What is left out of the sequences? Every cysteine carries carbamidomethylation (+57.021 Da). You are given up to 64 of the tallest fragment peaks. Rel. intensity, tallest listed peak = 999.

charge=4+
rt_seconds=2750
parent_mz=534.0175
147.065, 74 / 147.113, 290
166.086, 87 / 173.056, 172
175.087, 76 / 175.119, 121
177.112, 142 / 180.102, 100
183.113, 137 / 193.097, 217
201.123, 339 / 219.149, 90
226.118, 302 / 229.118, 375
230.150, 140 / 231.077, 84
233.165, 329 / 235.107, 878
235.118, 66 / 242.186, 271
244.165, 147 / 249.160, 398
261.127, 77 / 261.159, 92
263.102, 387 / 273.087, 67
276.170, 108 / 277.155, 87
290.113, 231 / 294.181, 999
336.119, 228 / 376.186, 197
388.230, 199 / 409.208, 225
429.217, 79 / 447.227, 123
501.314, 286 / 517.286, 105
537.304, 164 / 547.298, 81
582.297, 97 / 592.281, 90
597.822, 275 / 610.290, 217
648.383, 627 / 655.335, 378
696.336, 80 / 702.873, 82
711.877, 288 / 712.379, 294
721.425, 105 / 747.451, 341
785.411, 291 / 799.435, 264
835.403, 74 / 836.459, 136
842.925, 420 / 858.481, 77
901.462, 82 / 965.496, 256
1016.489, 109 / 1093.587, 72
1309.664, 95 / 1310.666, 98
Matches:
#1 DGYIDFIDTKEDALKDFK | 99%
Modified residues: none
Calculated mass: 2132.0314 Da
Error: +4.5 ppm
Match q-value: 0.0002
Source protein: 5-methylthioadenosine/S-adenosylhomocysteine deaminase (mtaD, A3DEQ2)
Location: 29-46
Taxon: Acetivibrio thermocellus
Neutral mass: 2132.041 Da
Order not shown by the fragments: D1-G2, A13-L14
Peak assignments: y1 147.113, b2 173.056, y2-H2O 276.170, y2-NH3 277.155, y2 294.181, b3 336.119, internal IDF 376.186, y3 409.208, y4 537.304, y9²⁺ 547.298, y10²⁺ 597.822, y11²⁺ 655.335, y12-H2O²⁺ 702.873, y12²⁺ 711.877, y12²⁺ 13C 712.379, y6 721.425, y13²⁺ 785.411, y7 836.459, y14²⁺ 842.925, y8 965.496, y9 1093.587, y11 1309.664, y11 13C 1310.666

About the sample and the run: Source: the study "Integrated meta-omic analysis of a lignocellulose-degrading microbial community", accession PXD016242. Digest: trypsin. MS instrument: Q Exactive | fragmentation: HCD.